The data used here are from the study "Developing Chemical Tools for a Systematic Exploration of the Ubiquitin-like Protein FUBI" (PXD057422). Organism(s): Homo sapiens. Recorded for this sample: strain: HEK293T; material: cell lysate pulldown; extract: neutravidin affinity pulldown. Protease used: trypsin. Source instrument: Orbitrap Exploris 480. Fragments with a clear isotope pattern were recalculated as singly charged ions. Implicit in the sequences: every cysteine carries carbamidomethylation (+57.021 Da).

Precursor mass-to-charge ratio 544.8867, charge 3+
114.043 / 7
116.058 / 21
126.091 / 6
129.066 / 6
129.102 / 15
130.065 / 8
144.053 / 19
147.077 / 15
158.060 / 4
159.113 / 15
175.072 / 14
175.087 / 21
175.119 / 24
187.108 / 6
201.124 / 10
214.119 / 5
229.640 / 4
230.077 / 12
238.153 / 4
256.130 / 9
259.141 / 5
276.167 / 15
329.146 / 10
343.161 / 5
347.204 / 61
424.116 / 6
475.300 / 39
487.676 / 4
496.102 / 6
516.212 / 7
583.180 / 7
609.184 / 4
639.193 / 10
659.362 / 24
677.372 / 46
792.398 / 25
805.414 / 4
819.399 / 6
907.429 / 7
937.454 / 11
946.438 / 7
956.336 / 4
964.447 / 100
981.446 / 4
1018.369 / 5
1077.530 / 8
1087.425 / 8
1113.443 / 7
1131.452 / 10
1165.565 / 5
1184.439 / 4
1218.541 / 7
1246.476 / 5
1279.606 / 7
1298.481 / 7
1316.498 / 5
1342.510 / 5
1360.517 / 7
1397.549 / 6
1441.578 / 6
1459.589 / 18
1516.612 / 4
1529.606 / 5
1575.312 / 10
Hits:
#1 GDGGGDGGGGGPSRGGSTGGGG - uncertain
Observed mass: 1631.638 Da
What each peak is:
114.043 / 7 "unassigned"
116.058 / 21 "unassigned"
126.091 / 6 "unassigned"
129.066 / 6 "unassigned"
129.102 / 15 "unassigned"
130.065 / 8 "unassigned"
144.053 / 19 "unassigned"
147.077 / 15 "unassigned"
158.060 / 4 "unassigned"
159.113 / 15 "unassigned"
175.072 / 14 "unassigned"
175.087 / 21 "unassigned"
175.119 / 24 "unassigned"
187.108 / 6 "unassigned"
201.124 / 10 "unassigned"
214.119 / 5 "unassigned"
229.640 / 4 "unassigned"
230.077 / 12 "b3"
238.153 / 4 "unassigned"
256.130 / 9 "unassigned"
259.141 / 5 "unassigned"
276.167 / 15 "unassigned"
329.146 / 10 "unassigned"
343.161 / 5 "unassigned"
347.204 / 61 "unassigned"
424.116 / 6 "unassigned"
475.300 / 39 "unassigned"
487.676 / 4 "unassigned"
496.102 / 6 "unassigned"
516.212 / 7 "unassigned"
583.180 / 7 "unassigned"
609.184 / 4 "unassigned"
639.193 / 10 "unassigned"
659.362 / 24 "unassigned"
677.372 / 46 "unassigned"
792.398 / 25 "unassigned"
805.414 / 4 "unassigned"
819.399 / 6 "unassigned"
907.429 / 7 "unassigned"
937.454 / 11 "unassigned"
946.438 / 7 "y12"
956.336 / 4 "unassigned"
964.447 / 100 "unassigned"
981.446 / 4 "unassigned"
1018.369 / 5 "unassigned"
1077.530 / 8 "unassigned"
1087.425 / 8 "unassigned"
1113.443 / 7 "unassigned"
1131.452 / 10 "unassigned"
1165.565 / 5 "unassigned"
1184.439 / 4 "unassigned"
1218.541 / 7 "unassigned"
1246.476 / 5 "unassigned"
1279.606 / 7 "unassigned"
1298.481 / 7 "unassigned"
1316.498 / 5 "unassigned"
1342.510 / 5 "unassigned"
1360.517 / 7 "unassigned"
1397.549 / 6 "unassigned"
1441.578 / 6 "unassigned"
1459.589 / 18 "unassigned"
1516.612 / 4 "unassigned"
1529.606 / 5 "unassigned"
1575.312 / 10 "unassigned"